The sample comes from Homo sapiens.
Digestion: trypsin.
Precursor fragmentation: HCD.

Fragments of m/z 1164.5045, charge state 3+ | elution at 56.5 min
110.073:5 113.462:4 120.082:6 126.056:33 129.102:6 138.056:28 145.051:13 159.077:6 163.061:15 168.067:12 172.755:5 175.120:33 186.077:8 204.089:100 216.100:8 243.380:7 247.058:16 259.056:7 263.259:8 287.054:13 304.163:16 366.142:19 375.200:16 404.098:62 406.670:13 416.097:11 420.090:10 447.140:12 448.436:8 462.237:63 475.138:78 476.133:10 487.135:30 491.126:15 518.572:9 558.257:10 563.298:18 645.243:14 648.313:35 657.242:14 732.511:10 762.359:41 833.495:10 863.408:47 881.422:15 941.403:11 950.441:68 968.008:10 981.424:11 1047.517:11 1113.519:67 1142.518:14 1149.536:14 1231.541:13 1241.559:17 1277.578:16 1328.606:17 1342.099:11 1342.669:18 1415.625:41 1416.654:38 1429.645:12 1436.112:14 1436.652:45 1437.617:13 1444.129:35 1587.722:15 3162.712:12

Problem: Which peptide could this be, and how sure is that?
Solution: C[+57.0215]MEALGM[+15.9949]ESGEIHSDQITASSQYSTNWSAER
Match probability: 90%
Close rivals: C[+57.0215]M[+15.9949]EALGMESGEIHSDQITASSQYSTNWSAER - 5%
The site of the modification is ambiguous.

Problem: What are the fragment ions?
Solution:
y8 950.441
y9 1113.519
y4 462.237
y7 863.408
y12 1415.625
y6 762.359
y5 648.313
y26²⁺ 1444.129
y1 175.120
y11 1328.606
y10 1241.559
y3 375.200
y2 304.163
y23²⁺ 1277.578
y14 1587.722
y24²⁺ 1342.099
imm. H 110.073

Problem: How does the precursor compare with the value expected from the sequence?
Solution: Theory gives m/z 1164.4977; the error is then +5.9 ppm.